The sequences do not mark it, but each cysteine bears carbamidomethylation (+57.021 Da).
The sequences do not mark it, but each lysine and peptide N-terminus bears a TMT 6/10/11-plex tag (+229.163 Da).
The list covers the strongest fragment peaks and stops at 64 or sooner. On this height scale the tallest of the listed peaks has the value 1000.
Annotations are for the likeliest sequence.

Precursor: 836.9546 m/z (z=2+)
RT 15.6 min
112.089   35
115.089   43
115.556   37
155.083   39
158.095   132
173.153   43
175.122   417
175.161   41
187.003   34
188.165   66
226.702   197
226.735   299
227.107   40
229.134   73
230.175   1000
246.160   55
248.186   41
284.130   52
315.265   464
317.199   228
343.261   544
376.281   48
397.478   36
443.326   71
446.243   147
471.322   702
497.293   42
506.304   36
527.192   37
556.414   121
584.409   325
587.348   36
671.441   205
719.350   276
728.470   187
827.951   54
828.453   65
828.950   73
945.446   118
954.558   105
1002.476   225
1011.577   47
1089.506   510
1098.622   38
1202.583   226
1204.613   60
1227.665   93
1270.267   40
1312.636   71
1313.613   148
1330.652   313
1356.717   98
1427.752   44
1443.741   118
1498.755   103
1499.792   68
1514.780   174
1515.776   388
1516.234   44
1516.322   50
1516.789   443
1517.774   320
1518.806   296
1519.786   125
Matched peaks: 175.122 -> y1 +R, 246.160 -> y2 +A, 317.199 -> y3 +A, 446.243 -> y4 +E, 719.350 -> y7 +GSE, 945.446 -> y9 +PE, 1002.476 -> y10 +G, 1089.506 -> y11 +S, 1202.583 -> y12 +I, 1330.652 -> y13 +Q, 343.261 -> b1 +I, 471.322 -> b2 +Q, 584.409 -> b3 +I, 671.441 -> b4 +S, 728.470 -> b5 +G, 954.558 -> b7 +PE, 1011.577 -> b8 +G, 1098.622 -> b9 +S, 1227.665 -> b10 +E, 1356.717 -> b11 +E, 1427.752 -> b12 +A, 158.095 -> y1-NH3, 229.134 -> y2-NH3, 1312.636 -> y13-H2O, 1313.613 -> y13-NH3, 315.265 -> a1, 443.326 -> a2, 556.414 -> a3, 827.951 -> prec-H2O^2+, 828.453 -> prec-NH3^2+, 155.083 -> GP internal, 227.107 -> PE internal, 284.130 -> GPE internal, 112.089 -> imm(R-NH3), 230.175 -> tag ion, 828.950 -> prec-NH3^2+ M+1
Match: IQISGPEGSEEAAR, probability 0.99
Calculated mass: 1671.8631 Da | Bonds covered: 12 of 13 | Precursor neutral mass: 1671.895 Da

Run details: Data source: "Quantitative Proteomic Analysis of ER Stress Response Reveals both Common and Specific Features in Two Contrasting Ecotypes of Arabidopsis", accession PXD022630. The sample is from Arabidopsis thaliana. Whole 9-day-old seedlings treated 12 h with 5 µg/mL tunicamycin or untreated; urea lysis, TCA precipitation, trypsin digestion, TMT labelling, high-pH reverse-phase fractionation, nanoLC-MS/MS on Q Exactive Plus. Sample details: material: whole seedlings. enzyme=trypsin. Fragmentation mode: HCD.